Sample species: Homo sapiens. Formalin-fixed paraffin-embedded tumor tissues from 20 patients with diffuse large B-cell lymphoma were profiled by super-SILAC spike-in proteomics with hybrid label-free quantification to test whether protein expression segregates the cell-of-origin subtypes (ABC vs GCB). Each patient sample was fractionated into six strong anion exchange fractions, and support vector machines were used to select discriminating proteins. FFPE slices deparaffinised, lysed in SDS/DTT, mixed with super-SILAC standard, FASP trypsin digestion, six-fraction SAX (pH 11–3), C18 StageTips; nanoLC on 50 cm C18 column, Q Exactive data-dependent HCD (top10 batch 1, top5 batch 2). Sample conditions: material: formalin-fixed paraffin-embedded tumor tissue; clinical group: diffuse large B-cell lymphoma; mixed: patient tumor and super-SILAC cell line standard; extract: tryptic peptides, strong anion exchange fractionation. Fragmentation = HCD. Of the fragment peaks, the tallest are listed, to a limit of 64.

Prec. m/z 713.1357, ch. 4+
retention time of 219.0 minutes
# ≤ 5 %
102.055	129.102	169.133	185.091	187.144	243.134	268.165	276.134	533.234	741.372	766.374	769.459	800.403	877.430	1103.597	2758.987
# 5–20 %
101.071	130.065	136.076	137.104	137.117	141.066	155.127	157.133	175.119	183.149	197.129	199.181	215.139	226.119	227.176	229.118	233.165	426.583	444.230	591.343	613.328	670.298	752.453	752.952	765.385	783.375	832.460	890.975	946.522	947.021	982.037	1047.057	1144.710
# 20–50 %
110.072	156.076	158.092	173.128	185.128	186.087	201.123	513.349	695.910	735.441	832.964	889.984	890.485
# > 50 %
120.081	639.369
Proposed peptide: NASGTTLLEALDC(+57.02)ILPPTRPTDKPLR (0.90)
Modifications: carbamidomethylation on C13 | Formula: C123H209N35O40S | Calculated monoisotopic mass: 2848.5117 Da | Order taken from the database: N1-A2, S3-E9, P16-D22, K23-L25
Labelled peaks: {"102.055": "imm. E", "158.092": "a2", "175.119": "y1", "186.087": "b2", "426.583": "y11(3+)", "513.349": "y4", "639.369": "y11(2+)", "695.910": "y12(2+)", "741.372": "b8-NH3", "752.453": "y13(2+)", "752.952": "y13(2+) isotope", "832.460": "y14(2+)", "832.964": "y14(2+) isotope", "889.984": "y15(2+)", "890.485": "y15(2+) isotope", "946.522": "y16(2+)", "947.021": "y16(2+) isotope", "982.037": "y17(2+)"}